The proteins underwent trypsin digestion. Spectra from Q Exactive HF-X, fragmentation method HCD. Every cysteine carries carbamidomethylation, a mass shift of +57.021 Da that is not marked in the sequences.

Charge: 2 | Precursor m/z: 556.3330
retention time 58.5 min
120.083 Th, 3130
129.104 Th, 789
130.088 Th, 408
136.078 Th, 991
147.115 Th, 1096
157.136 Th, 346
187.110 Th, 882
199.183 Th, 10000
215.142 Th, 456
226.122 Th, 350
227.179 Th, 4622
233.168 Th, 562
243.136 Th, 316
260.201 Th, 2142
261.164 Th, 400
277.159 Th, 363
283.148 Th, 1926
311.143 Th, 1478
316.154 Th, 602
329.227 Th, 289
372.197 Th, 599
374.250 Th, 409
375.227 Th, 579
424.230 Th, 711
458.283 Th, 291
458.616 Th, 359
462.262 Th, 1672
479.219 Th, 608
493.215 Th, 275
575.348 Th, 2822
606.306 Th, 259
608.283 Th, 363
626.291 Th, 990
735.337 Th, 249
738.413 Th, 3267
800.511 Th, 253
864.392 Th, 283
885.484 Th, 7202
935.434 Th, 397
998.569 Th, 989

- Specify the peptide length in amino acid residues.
  It has 9 residues.

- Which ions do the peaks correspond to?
    199.183 a(2)
  885.484 y(7)
  227.179 b(2)
  738.413 y(6)
  120.083 imm(F)
  575.348 y(5)
  260.201 y(2)
  283.148 FY-CO internal
  462.262 y(4)
  311.143 FY internal
  147.115 y(1)
  136.078 imm(Y)
  998.569 y(8)
  129.104 y(1)-H2O
  424.230 LFY internal
  479.219 YLSD internal
  316.154 LSD internal
  375.227 y(3)
  233.168 LF-CO internal
  374.250 b(3)
  130.088 y(1)-NH3
  261.164 LF internal
  277.159 YL internal

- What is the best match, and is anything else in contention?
  LLFYLSDIK
Certainty: confident, 99%

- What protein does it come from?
  Uncharacterized protein (BTBSAS_20257, A0A2X0S1Y2, Brochothrix thermosphacta), residues 91 to 99; it is shared, with other genes numbering 1.

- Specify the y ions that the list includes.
  y1, y2, y3, y4, y5, y6, y7 and y8.